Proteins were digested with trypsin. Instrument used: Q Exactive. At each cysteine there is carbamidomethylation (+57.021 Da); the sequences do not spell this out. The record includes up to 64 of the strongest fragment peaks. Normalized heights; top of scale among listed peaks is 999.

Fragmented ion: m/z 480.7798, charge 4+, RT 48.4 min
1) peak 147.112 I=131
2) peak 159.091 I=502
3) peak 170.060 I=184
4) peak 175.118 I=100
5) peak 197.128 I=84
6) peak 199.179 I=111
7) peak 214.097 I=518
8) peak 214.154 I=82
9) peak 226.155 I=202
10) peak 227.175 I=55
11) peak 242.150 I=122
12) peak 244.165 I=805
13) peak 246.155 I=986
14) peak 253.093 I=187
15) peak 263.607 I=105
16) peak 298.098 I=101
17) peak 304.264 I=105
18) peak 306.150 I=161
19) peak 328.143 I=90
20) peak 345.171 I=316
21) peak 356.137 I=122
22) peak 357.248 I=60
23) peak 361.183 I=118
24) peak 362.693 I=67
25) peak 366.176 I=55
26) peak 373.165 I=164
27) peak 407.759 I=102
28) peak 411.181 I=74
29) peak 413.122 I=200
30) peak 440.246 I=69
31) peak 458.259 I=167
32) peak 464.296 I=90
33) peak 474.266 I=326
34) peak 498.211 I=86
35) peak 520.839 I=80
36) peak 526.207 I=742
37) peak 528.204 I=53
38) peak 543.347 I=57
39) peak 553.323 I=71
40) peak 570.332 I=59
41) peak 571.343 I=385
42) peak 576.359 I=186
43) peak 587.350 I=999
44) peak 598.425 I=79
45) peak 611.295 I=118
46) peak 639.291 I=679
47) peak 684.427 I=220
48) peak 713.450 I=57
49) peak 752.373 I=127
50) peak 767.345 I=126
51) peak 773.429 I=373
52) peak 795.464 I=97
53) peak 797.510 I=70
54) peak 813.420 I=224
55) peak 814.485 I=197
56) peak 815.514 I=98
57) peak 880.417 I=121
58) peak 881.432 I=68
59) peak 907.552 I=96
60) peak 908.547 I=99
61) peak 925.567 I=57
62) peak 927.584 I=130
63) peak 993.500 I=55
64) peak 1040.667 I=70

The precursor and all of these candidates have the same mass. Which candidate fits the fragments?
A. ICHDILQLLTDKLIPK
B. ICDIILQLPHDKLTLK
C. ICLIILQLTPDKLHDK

A, peptide ICHDILQLLTDKLIPK.

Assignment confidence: 99%
Peaks accounted for:
ion	m/z
y1	147.11
y2-H2O	226.16
y2	244.17
b4++	263.61
y3	357.25
HDI internal	366.18
y7++	407.76
b3	411.18
CHD internal	413.12
LTDK internal	458.26
y8++	464.30
a4	498.21
y9++	520.84
b4	526.21
y10-NH3++	576.36
y5	598.43
a5	611.30
b5	639.29
y6	713.45
b6	752.37
b13-H2O++	773.43
y8	927.58
y9	1040.67